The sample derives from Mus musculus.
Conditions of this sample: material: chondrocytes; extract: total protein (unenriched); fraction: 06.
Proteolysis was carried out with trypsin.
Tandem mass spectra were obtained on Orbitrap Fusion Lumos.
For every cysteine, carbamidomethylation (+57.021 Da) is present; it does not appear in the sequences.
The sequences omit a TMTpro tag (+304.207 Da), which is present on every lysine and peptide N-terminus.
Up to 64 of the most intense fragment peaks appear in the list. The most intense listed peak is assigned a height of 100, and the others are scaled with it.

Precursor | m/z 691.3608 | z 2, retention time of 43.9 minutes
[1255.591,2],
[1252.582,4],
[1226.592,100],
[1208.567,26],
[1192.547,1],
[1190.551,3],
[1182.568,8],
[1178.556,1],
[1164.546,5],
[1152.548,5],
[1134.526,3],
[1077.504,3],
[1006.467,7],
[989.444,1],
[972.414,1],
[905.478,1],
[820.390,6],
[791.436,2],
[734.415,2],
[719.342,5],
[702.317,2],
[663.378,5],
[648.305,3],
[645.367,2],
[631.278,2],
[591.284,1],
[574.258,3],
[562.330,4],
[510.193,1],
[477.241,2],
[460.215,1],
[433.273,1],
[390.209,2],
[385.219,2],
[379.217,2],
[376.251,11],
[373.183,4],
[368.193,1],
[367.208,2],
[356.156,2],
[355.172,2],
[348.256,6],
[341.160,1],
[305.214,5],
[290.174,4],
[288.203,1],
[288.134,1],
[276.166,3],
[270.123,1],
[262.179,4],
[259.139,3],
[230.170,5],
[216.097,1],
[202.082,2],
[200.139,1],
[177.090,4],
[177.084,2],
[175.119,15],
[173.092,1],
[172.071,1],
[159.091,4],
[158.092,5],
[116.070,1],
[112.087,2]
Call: AWTAGNSNTR
Confidence: 0.99
Other possibilities: none
Elemental formula: C52[13C]7H93N17[15N]2O19
Error: -0.0 ppm
Share of listed intensity explained: 35%
Bonds covered: 9 of 9
Protein's organism: Mus musculus
Neutral mass: 1380.707 Da
Cleavage: one end was not made by the enzyme
Order not fixed by the main ion series: none
Assignments: Imm-R-NH3 = 112.087 | y1-NH3 = 158.092 | Imm-W = 159.091 | y1 = 175.119 | y2-NH3 = 259.139 | y2 = 276.166 | whole tag = 305.214 | a1 = 348.256 | y3-NH3 = 373.183 | b1 = 376.251 | y3 = 390.209 | y4-NH3 = 460.215 | y4 = 477.241 | b2 = 562.330 | y5-NH3 = 574.258 | y5 = 591.284 | y6-NH3 = 631.278 | b3-H2O = 645.367 | y6 = 648.305 | b3 = 663.378 | y7-NH3 = 702.317 | y7 = 719.342 | b4 = 734.415 | b5 = 791.436 | y8 = 820.390 | b6 = 905.478 | y9-NH3 = 989.444 | y9 = 1006.467